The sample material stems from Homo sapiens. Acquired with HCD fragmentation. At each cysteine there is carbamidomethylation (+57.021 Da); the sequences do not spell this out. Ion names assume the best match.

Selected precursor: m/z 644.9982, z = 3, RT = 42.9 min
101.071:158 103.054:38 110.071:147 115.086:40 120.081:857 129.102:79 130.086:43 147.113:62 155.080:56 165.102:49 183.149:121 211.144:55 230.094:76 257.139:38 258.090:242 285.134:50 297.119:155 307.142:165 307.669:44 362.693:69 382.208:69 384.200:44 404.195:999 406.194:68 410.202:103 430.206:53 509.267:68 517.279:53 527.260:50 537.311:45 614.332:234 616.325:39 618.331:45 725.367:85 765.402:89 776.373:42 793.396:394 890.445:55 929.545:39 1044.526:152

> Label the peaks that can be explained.
147.113 → y(1)
307.142 → y(2)
404.195 → y(3)
517.279 → y(4)
614.332 → y(5)
307.669 → y(5)++
297.119 → b(3)
410.202 → b(4)
509.267 → b(5)
793.396 → b(7)
890.445 → b(8)
1044.526 → b(10)
765.402 → b(14)++
129.102 → y(1)-H2O
130.086 → y(1)-NH3
725.367 → y(6)-NH3
776.373 → b(7)-NH3
155.080 → a(2)
382.208 → a(4)
183.149 → int. PI-CO
211.144 → int. PI
230.094 → int. PC-CO
257.139 → int. HF-CO
258.090 → int. PC
285.134 → int. HF
384.200 → int. VHF
430.206 → int. PGFQ
527.260 → int. PPGFQ
101.071 → Imm-Q
110.071 → Imm-H
120.081 → Imm-F

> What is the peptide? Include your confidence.
[Gln->pyro-Glu]-QANLVHFPPGFQPIPCK
ID confidence: high

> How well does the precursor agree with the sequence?
Expected m/z 644.9978; deviation +0.6 ppm.